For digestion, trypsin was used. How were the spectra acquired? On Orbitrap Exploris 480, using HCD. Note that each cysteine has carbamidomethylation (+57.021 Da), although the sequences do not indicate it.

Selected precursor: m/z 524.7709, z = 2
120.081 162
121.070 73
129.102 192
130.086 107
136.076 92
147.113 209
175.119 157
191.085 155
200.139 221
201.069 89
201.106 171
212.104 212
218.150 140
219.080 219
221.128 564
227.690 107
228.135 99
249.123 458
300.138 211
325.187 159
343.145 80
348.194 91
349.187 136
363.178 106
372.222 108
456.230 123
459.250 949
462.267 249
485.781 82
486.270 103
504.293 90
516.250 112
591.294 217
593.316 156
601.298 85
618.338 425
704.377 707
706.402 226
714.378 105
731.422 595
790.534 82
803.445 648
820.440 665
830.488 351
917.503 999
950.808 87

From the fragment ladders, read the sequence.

Precursor m/z 524.7709 at 2+ works out to 1047.527 Da neutral mass.

The y series goes from the C-terminus, and its starting value is water plus a proton (19.018):
y1 147.113: +128.095 = K
y2 218.150: +71.037 = A
y3 349.187: +131.037 = M
y4 462.267: +113.080 = L/I
y5 593.316: +131.049 = M
y6 706.402: +113.086 = L/I
y7 820.440: +114.038 = N
y8 917.503: +97.063 = P
How far from the last y ion to MH+? 131.03 = M

b ions: N-terminus first, starting mass one proton (1.007):
b(n) 343.145: +342.138 = an open gap
b(n) 456.230: +113.085 = L/I

Result: MPNLMLMAK, 1047.528 Da (calculated). The masses do not tell L from I, so that choice is not read from the ladders.

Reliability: 0.99
Fragment matches:
mz,ion
917.50,y8
459.25,y8++
820.44,y7
462.27,y4
706.40,y6
200.14,y2-H2O
147.11,y1
129.10,y1-H2O
201.11,a2
325.19,internal PNL
593.32,y5
218.15,y2
349.19,y3
456.23,b4
516.25,precursor-NH3++
130.09,y1-NH3
343.15,b3
Likely interfering peptide: MSVLNMVVR, 2+, precursor 524.79. Ions: y1 175.12, b2 219.08, y4 504.29, y5 618.34, y6 731.42, y7 830.49